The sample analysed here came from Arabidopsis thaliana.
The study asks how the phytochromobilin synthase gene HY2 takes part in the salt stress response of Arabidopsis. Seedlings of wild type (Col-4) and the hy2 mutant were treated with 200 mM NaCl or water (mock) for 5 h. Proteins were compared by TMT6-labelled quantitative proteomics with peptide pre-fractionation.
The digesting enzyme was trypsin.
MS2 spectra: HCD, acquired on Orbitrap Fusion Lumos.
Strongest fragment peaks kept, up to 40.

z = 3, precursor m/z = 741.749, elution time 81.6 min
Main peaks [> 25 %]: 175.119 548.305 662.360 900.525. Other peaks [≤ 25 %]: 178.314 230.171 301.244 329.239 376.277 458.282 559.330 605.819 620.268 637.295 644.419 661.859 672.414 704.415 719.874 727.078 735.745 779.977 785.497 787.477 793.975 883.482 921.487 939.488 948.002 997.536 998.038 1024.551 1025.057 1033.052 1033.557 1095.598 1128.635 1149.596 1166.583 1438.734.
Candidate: [TMT6plex]-VETLLN[Deamidated]LDTK[TMT6plex]PYSDR, 99%
Elemental formula: C93[13C]8H165N21[15N]2O32; Matched intensity: 82%; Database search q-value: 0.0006; Neutral mass: 2222.225 Da; Residues the ladder does not order: T9-K10, P11-D14
Marked peaks:
ion	m/z
y9²⁺	662.360
y7²⁺	548.305
b6	900.525
y1	175.119
b4	672.414
cleaved tag	230.171
y10²⁺	719.874
b14²⁺	1025.057
b5	785.497
b8	1128.635
y5	637.295
b3	559.330
b1	329.239
b10²⁺	793.975
y14²⁺	948.002
p-H2O³⁺	735.745
b2	458.282
y13²⁺	883.482
a1	301.244
y10	1438.734
y7	1095.598
y14-NH3²⁺	939.488
y8²⁺	605.819
y5-NH3	620.268
a4	644.419